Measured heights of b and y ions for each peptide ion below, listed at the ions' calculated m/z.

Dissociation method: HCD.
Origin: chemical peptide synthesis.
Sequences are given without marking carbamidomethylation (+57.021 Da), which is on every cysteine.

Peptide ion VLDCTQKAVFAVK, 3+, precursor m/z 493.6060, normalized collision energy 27
1233.630 [1] <b11>
991.594 [2] <y9>
916.456 [1] <b8>
890.546 [2] <y8>
762.487 [3] <y7>
690.371 [74] <y12^2>
633.829 [100] <y11^2>
576.316 [14] <y10^2>
563.355 [2] <y5>
496.300 [2] <y9^2>
464.287 [3] <y4>
317.218 [2] <y3>
246.181 [3] <y2>
213.160 [7] <b2>
147.113 [6] <y1>

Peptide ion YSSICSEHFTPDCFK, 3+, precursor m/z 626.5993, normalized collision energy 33
1427.572 [11] <y11>
1267.541 [16] <y10>
1180.509 [7] <y9>
1051.467 [28] <y8>
914.408 [43] <y7>
857.864 [45] <y14^2>
814.348 [53] <y13^2>
770.832 [17] <y12^2>
767.339 [53] <y6>
714.290 [85] <y11^2>
666.292 [100] <y5>
634.274 [11] <y10^2>
590.758 [2] <y9^2>
569.239 [9] <y4>
526.237 [16] <y8^2>
454.212 [47] <y3>
338.135 [2] <b3>
294.181 [28] <y2>
251.103 [36] <b2>
147.113 [35] <y1>

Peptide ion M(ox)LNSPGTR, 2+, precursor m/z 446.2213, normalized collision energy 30
744.400 [17] <y7>
631.316 [100] <y6>
517.273 [39] <y5>
462.202 [3] <b4>
430.241 [48] <y4>
375.170 [7] <b3>
333.188 [10] <y3>
261.127 [23] <b2>
259.140 [2] <y5^2>
215.624 [7] <y4^2>
175.119 [8] <y1>

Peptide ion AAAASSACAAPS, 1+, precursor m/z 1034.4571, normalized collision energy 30
832.362 [39] <b10>
761.325 [90] <b9>
690.288 [100] <b8>
530.257 [39] <b7>
459.220 [32] <b6>
372.188 [27] <b5>
285.156 [37] <b4>
274.140 [18] <y3>
214.119 [31] <b3>
203.103 [49] <y2>

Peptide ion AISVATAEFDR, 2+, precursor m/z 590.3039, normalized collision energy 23
995.479 [96] <y9>
908.447 [20] <y8>
890.462 [1] <b9>
809.379 [100] <y7>
743.393 [1] <b8>
738.342 [69] <y6>
637.294 [34] <y5>
614.351 [3] <b7>
566.257 [25] <y4>
554.785 [4] <y10^2>
543.314 [6] <b6>
498.243 [28] <y9^2>
454.727 [5] <y8^2>
442.266 [20] <b5>
437.214 [12] <y3>
405.193 [6] <y7^2>
371.229 [20] <b4>
290.146 [5] <y2>
272.160 [41] <b3>
185.128 [91] <b2>
175.119 [6] <y1>